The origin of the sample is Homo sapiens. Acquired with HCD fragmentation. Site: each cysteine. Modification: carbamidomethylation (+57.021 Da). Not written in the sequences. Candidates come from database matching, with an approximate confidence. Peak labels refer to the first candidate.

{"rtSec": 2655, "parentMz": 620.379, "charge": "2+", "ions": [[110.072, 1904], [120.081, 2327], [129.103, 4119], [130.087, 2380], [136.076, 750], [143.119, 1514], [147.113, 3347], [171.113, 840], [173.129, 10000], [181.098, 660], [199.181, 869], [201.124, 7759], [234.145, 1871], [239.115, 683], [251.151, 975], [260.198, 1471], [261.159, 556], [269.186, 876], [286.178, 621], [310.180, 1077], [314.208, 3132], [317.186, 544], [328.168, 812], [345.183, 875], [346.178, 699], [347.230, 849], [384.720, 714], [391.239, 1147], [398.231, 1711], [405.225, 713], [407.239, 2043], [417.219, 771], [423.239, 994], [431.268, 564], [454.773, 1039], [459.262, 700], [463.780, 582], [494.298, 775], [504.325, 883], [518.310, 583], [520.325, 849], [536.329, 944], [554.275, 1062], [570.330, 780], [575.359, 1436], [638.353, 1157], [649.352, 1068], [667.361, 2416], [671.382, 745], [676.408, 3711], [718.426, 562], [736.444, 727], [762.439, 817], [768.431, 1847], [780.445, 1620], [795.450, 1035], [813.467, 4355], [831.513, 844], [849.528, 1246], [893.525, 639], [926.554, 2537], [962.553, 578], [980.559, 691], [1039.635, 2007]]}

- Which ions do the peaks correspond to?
  y1 147.113 | y2 260.198 | y3 391.239 | y4 504.325 | y5 575.359 | y6 676.408 | y7 813.467 | y7²⁺ 407.239 | y8 926.554 | y8²⁺ 463.780 | y9 1039.635 | y9²⁺ 520.325 | b2 201.124 | b3 314.208 | b7 736.444 | b8 849.528 | b9 980.559 | y1-H2O 129.103 | y1-NH3 130.087 | y7-H2O 795.450 | y7-H2O²⁺ 398.231 | y8-H2O²⁺ 454.773 | b7-H2O 718.426 | b8-H2O 831.513 | b9-H2O 962.553 | a2 173.129 | internal-HT 239.115 | internal-LH 251.151 | internal-TAL 286.178 | internal-TALM 417.219 | internal-LHTA 423.239 | imm(H) 110.072

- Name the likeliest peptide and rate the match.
  TVILHTALMLK (confidence 99%)

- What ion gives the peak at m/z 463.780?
  The ion y8²⁺ gives the peak at m/z 463.780; it corresponds to the last 8 residues (LHTALMLK), charge 2+.

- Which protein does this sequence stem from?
  DENN domain-containing protein 10 (DENND10, Q8TCE6), residues 170 to 180 (not unique: other genes encoding it, 1).

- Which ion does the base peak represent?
  The peak at m/z 173.129 is assigned to a2, which represents the first 2 residues (TV), charge 1+, minus CO.